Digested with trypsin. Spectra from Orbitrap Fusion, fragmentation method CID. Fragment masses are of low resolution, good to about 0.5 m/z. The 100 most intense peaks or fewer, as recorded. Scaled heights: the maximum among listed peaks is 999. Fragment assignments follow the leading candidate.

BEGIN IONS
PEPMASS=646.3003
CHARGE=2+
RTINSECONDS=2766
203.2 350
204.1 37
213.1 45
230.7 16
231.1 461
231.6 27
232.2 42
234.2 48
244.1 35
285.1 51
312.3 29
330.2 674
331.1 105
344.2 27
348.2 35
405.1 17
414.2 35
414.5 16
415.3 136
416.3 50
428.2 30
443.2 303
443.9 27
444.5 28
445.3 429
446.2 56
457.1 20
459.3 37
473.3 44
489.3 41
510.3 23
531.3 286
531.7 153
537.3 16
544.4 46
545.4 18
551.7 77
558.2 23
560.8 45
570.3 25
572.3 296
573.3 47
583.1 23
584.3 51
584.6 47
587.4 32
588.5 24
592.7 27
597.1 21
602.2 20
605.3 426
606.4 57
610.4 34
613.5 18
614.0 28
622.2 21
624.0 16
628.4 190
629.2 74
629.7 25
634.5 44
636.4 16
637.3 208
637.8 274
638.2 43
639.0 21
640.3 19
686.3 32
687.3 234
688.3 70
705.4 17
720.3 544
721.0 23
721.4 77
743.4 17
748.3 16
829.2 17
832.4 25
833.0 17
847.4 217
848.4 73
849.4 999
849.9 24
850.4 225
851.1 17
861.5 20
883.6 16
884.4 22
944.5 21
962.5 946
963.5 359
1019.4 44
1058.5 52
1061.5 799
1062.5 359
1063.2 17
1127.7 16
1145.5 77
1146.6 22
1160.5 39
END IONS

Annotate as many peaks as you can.
203.2: a2
213.1: b2-H2O
231.1: b2
234.2: y2
312.3: b3-H2O
330.2: b3
348.2: y3
415.3: a4
428.2: y4-NH3
443.2: b4
445.3: y4
446.2: y4 13C
531.3: y9^2
572.3: b5
573.3: b5 13C
605.3: y5
606.4: y5 13C
637.3: precursor-H2O^2
687.3: b6
688.3: b6 13C
720.3: y6
832.4: y7-NH3
847.4: b7
848.4: b7 13C
849.4: y7
962.5: y8
963.5: y8 13C
1058.5: b9
1061.5: y9
1062.5: y9 13C
1145.5: b10
1146.6: b10 13C
1160.5: y10

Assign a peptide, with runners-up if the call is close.
MVVIEDC[Carbamidomethyl]PNSK (high, 99%)

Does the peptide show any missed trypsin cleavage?
It has none.

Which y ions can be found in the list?
y2, y3, y4, y5, y6, y7, y8, y9 and y10.